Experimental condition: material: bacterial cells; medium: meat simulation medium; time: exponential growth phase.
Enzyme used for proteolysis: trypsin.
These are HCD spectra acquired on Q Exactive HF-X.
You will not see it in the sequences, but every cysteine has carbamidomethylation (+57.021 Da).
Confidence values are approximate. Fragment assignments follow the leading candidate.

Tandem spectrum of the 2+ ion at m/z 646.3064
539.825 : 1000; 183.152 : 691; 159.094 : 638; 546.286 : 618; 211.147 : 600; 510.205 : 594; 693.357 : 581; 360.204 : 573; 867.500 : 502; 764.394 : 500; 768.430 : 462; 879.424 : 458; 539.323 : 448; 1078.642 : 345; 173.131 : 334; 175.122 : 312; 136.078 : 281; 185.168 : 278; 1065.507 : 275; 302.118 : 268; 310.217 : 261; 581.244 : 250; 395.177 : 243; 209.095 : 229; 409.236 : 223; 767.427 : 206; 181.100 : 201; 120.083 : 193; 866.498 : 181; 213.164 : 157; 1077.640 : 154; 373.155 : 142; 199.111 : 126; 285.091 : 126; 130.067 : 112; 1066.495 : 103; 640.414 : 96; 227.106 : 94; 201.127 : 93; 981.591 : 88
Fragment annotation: 120.083 Imm-F | 159.094 Imm-W | 175.122 y1 | 199.111 a2 | 209.095 b2-H2O | 227.106 b2 | 302.118 internal-WD | 360.204 y3 | 373.155 internal-WDA | 395.177 b3-H2O | 510.205 b4-H2O | 546.286 y4 | 581.244 b5-H2O | 693.357 y5 | 764.394 y6 | 879.424 y7 | 1065.507 y8
Candidates, best first:
#1 EPWDAFWGQR, probability 0.99
Precursor error: +15.5 ppm
Bond coverage: 7 of 9
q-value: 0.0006
Order not fixed by the main ion series: E1-P2, G8-Q9